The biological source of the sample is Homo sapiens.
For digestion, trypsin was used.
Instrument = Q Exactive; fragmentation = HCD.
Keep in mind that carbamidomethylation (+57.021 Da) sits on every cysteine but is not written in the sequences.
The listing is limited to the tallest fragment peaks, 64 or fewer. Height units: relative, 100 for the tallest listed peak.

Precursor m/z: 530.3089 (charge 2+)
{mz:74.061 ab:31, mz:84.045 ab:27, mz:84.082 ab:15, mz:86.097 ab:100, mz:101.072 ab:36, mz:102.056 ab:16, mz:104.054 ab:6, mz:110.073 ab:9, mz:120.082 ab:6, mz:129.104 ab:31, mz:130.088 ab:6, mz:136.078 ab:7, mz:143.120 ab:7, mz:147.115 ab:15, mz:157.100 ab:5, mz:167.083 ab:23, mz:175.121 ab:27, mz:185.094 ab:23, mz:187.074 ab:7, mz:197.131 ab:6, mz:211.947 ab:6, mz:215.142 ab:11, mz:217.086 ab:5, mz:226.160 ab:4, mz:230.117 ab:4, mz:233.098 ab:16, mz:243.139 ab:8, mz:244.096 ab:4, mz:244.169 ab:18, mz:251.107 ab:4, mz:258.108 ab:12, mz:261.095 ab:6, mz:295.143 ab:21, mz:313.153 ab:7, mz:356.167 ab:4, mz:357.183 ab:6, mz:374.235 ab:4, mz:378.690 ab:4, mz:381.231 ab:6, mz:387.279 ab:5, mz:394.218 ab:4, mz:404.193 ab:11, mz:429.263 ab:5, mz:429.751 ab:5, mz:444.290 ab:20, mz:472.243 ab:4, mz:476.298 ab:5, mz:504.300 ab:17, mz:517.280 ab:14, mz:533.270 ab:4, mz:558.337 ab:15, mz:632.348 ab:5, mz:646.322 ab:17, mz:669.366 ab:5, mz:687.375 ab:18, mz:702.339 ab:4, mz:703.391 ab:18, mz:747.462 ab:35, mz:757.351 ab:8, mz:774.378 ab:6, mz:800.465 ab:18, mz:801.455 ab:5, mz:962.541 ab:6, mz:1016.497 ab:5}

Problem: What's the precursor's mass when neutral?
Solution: 1058.603 Da [(m/z − 1.00728) × 2].

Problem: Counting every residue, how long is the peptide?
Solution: A total of 10 residues.

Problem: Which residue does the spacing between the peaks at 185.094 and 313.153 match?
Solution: Gap of 128.059 observed, consistent with residue mass 128.059 for glutamine (Q).

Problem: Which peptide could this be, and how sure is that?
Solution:
- PSQPGLVHPK: firm

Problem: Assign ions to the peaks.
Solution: 147.115 (y1), 244.169 (y2), 381.231 (y3), 747.462 (y7), 374.235 (y7++), 962.541 (y9), 185.094 (b2), 313.153 (b3), 129.104 (y1-H2O), 130.088 (y1-NH3), 226.160 (y2-H2O), 429.751 (y8-NH3++), 167.083 (b2-H2O), 295.143 (b3-H2O), 157.100 (a2), 504.300 (int(PGLVH)), 84.045 (imm Q-NH3), 84.082 (imm K-NH3), 86.097 (imm L/I), 101.072 (imm Q), 110.073 (imm H)